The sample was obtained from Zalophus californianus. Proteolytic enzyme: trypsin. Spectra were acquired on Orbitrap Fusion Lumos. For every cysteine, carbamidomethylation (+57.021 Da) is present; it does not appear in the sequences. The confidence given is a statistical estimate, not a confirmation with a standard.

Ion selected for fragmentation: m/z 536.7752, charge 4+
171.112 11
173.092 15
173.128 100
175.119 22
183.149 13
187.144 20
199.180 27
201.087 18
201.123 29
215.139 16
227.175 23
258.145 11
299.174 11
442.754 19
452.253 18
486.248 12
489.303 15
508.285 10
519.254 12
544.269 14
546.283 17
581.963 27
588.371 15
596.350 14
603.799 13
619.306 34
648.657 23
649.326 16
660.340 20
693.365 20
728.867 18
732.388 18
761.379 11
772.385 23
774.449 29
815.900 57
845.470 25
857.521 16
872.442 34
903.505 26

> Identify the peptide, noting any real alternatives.
SLAELSSHLDQQVEEFRR
P(correct): 99%

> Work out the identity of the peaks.
173.13 is a2, 815.90 is y13(2+), 872.44 is y14(2+), 201.12 is b2, 581.96 is y14(3+), 772.39 is y12(2+), 648.66 is y16(3+), 175.12 is y1, 660.34 is y10(2+), 201.09 is int. AE, 728.87 is y11(2+), 546.28 is y8(2+), 173.09 is int. AE-CO, 544.27 is y13(3+), 603.80 is y9(2+), 486.25 is y11(3+)

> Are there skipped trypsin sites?
The sequence shows 1: after R17.

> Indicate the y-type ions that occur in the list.
y1, y8, y9, y10, y11, y12, y13, y14 and y16.

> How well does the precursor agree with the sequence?
The computed m/z is 536.7737; the error is therefore +2.7 ppm.